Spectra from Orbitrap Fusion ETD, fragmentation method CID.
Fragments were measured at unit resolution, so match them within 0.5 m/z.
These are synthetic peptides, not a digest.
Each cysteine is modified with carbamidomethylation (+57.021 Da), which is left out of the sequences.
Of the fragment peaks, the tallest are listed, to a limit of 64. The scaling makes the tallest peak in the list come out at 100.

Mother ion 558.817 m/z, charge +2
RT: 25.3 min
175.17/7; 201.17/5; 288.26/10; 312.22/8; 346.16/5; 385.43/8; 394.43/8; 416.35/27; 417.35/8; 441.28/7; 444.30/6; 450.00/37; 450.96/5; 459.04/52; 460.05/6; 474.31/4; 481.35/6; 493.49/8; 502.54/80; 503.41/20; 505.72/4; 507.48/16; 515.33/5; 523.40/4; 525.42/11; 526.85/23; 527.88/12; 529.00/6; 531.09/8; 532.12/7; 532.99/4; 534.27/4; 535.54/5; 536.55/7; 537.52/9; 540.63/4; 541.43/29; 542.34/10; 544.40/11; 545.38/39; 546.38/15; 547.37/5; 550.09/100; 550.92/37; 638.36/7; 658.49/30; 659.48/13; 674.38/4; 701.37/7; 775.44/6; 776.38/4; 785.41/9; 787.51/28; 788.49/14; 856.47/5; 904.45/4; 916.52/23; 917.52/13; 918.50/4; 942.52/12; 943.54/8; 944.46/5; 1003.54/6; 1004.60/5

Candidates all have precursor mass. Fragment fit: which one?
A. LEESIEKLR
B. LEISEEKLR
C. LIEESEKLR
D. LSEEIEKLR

D, sequence LSEEIEKLR.

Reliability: 99%
Labelled peaks: 175.17 -> y(1), 201.17 -> b(2), 288.26 -> y(2), 312.22 -> b(3)-H2O, 394.43 -> y(6) 2+, 416.35 -> y(3), 417.35 -> y(3) isotope, 441.28 -> b(4)-H2O, 450.00 -> y(7)-H2O 2+, 459.04 -> y(7) 2+, 502.54 -> y(8) 2+, 545.38 -> y(4), 546.38 -> y(4) isotope, 550.09 -> precursor-H2O 2+, 658.49 -> y(5), 659.48 -> y(5) isotope, 701.37 -> b(6), 787.51 -> y(6), 788.49 -> y(6) isotope, 916.52 -> y(7), 917.52 -> y(7) isotope, 942.52 -> b(8), 943.54 -> b(8) isotope, 1003.54 -> y(8), 1004.60 -> y(8) isotope